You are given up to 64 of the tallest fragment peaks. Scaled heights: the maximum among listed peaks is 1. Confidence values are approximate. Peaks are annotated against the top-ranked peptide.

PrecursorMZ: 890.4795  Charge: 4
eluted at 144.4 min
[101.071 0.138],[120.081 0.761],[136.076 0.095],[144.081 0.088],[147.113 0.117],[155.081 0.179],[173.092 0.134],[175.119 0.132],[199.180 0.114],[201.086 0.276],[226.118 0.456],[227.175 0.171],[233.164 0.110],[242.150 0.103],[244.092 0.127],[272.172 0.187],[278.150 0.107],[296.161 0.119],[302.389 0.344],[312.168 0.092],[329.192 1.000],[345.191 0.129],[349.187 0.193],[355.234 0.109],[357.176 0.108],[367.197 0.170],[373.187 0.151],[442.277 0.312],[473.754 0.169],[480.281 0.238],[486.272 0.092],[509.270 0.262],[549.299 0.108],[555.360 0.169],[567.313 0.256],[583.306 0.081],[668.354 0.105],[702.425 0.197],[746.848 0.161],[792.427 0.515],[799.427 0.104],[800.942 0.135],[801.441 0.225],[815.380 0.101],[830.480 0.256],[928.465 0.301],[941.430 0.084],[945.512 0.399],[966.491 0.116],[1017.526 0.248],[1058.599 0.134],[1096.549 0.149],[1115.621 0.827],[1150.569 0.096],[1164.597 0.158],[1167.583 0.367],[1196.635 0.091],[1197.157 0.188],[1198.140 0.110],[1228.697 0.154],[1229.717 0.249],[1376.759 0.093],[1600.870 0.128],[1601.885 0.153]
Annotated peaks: 175.12: y1; 272.17: y2; 329.19: y3; 442.28: y4; 555.36: y5; 702.43: y6; 830.48: y7; 945.51: y8; 1058.60: y9; 1115.62: y10; 1228.70: y11; 1600.87: y15; 800.94: y15++; 1196.64: y23++; 227.18: b2; 799.43: b7; 928.47: b8; 1096.55: b10; 1167.58: b11; 312.17: y3-NH3; 549.30: y10-H2O++; 792.43: y15-NH3++; 1150.57: b11-NH3; 199.18: a2; 155.08: int. PG; 173.09: int. TA; 226.12: int. PQ; 242.15: int. LQ; 244.09: int. QD; 278.15: int. PPT-H2O; 296.16: int. PPT; 355.23: int. LLQ; 357.18: int. LQD; 367.20: int. APPT; 373.19: int. PGAF; 480.28: int. PPTAI; 486.27: int. PGAFL; 567.31: int. PPTAIS; 101.07: imm. Q; 120.08: imm. F; 801.44: y15++ isotope; 1601.89: y15 isotope
Best candidate: LLLQDSEEPAAPPTAISPQPGAFLGLDQFLLGPR 99%
Modified residues: none | Elemental formula: C163H256N40O49 | Calculated monoisotopic mass: 3557.8770 Da | Precursor error: +3.3 ppm | Cleavages seen: 17 of 33 | Protein's organism: Mus musculus | Observed mass: 3557.889 Da

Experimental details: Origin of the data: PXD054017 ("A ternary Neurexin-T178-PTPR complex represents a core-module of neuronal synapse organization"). Species in the dataset: Mus musculus and Rattus norvegicus. Sample conditions: material: brain membrane fraction; treatment: none (input membranes); method: Q Exactive HF-X, HCD top25. Digestion was done with trypsin. The fragmentation method was HCD.